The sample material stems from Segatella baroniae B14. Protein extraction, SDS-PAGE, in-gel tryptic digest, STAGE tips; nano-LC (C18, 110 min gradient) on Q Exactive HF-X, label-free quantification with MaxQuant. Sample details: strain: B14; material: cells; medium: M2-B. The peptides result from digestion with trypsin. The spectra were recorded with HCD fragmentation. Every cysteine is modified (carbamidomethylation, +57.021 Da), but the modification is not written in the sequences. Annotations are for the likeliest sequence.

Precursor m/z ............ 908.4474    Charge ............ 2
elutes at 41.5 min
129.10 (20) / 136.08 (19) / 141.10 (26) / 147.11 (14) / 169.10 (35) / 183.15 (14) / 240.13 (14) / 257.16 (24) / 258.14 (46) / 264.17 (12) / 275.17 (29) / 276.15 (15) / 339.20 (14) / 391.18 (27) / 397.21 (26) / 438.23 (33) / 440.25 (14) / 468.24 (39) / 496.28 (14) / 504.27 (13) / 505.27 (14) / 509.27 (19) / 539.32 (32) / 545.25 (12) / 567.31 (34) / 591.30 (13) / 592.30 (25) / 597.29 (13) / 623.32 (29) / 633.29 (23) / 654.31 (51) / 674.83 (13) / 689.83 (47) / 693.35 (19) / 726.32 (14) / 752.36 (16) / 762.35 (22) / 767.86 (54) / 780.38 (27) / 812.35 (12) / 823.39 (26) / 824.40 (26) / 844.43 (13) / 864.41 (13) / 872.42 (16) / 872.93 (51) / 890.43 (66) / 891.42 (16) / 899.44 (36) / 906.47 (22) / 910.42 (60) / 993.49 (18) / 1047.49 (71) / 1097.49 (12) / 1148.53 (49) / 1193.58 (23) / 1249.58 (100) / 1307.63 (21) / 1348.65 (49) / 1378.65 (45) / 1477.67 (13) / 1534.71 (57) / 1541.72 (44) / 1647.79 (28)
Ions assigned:
y1: 147.11
y2: 275.17
y3: 438.23
y4: 509.27
y5: 623.32
y6: 752.36
y7: 823.39
y8: 910.42
y9: 1047.49
y10: 1148.53
y11: 1249.58
y12: 1348.65
y12(2+): 674.83
y14: 1534.71
y14(2+): 767.86
y15: 1647.79
y15(2+): 824.40
y16(2+): 872.93
b2: 169.10
b4: 339.20
b5: 468.24
b6: 567.31
b9: 906.47
b10: 993.49
b12: 1193.58
b13: 1307.63
b13(2+): 654.31
b14: 1378.65
b14(2+): 689.83
b15: 1541.72
y1-18: 129.10
y2-18: 257.16
y2-17: 258.14
y16-17(2+): 864.41
b3-18: 264.17
a2: 141.10
a6: 539.32
parent-18(2+): 899.44
int(PIGE): 397.21
Imm-Y: 136.08
Proposed peptide: APIGEVTTHSAENAYQK, 99%
Elemental formula: C78H122N22O28; Matched intensity: 76%; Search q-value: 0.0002; Protein: Pectate lyase (PBR_0608, D8DZK2); Protein's organism: Segatella baroniae; Neutral mass: 1814.880 Da; Order not shown by the fragments: none